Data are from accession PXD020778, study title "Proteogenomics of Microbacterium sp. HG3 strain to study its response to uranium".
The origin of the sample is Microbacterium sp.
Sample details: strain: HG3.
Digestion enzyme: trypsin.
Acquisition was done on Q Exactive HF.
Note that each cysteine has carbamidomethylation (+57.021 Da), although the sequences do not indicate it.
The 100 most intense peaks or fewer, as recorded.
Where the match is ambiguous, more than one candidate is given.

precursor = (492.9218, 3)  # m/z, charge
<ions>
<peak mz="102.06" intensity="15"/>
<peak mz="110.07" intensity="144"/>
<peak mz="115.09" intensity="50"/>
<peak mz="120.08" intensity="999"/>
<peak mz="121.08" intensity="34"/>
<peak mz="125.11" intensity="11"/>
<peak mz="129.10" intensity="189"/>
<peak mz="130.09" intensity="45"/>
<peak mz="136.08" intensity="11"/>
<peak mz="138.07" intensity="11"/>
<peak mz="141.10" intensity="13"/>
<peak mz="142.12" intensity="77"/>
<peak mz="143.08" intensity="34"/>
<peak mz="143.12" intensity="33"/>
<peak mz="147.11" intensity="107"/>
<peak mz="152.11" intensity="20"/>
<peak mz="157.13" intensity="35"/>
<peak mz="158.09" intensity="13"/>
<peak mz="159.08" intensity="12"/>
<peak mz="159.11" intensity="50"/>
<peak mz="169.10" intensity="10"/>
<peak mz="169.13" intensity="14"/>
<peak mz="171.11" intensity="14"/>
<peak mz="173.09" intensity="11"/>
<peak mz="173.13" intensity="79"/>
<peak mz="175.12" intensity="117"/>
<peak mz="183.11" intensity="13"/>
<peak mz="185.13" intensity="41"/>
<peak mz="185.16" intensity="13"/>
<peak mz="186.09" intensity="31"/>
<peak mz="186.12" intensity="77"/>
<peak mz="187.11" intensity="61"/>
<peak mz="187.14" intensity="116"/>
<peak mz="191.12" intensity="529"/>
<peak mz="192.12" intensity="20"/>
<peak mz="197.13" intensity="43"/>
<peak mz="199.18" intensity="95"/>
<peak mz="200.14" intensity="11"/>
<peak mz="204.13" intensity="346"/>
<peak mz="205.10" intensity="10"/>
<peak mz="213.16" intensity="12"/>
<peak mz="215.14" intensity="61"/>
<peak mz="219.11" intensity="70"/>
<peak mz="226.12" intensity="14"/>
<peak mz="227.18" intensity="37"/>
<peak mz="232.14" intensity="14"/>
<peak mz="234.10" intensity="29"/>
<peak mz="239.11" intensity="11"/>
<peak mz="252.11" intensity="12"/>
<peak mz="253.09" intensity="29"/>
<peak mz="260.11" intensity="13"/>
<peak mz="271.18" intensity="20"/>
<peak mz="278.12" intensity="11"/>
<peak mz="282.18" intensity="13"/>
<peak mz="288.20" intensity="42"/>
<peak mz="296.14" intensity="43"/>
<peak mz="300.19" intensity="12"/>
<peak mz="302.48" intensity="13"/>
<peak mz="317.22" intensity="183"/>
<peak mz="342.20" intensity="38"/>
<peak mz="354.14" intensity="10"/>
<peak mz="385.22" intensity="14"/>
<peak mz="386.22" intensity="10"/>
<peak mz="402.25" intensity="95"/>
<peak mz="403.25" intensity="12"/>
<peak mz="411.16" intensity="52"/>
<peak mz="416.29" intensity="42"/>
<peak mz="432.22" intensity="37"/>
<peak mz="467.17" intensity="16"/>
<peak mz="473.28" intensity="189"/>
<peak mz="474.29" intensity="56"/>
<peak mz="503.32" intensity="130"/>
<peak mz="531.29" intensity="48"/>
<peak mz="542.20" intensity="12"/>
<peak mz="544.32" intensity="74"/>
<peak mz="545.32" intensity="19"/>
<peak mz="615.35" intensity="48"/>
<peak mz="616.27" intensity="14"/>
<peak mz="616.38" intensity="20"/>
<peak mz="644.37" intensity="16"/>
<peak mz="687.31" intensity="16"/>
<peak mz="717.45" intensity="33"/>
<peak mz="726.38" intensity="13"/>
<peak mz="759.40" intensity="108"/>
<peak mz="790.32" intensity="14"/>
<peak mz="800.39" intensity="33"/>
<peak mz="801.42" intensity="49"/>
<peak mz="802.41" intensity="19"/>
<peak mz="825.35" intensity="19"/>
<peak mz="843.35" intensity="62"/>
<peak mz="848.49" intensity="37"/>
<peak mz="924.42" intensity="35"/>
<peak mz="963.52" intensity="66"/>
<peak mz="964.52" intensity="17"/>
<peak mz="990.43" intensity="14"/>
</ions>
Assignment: AFGTHDMTLSVIGK [confident]
Modifications: none | Calculated mass: 1475.7442 Da | Precursor mass error: -0.5 ppm | Share of listed intensity explained: 64% | Bonds covered: 9 of 13 | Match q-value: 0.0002 | Neutral mass: 1475.744 Da | Residues the ladder does not order: A1-F2, G3-H5, T8-L9
Assignments: 120.08: F immonium, 191.12: a2, 204.13: y2, 129.10: y1-H2O, 317.22: y3, 110.07: H immonium, 503.32: y5, 187.14: internal TL-CO, 147.11: y1, 186.12: y2-H2O, 219.11: b2, 963.52: y9, 187.11: y2-NH3, 215.14: internal TL, 411.16: internal GTHD, 159.11: y3++, 130.09: y1-NH3, 197.13: internal TL-H2O, 296.14: internal GTH, 416.29: y4, 848.49: y8, 121.08: F immonium 13C, 717.45: y7, 143.12: internal IG-CO, 253.09: internal HD, 192.12: a2 13C, 964.52: y9 13C, 171.11: internal IG, 185.16: internal VI-CO, 300.19: y3-NH3, 159.08: internal GT, 213.16: internal VI, 278.12: internal GTH-H2O, 239.11: internal TH, 205.10: internal FG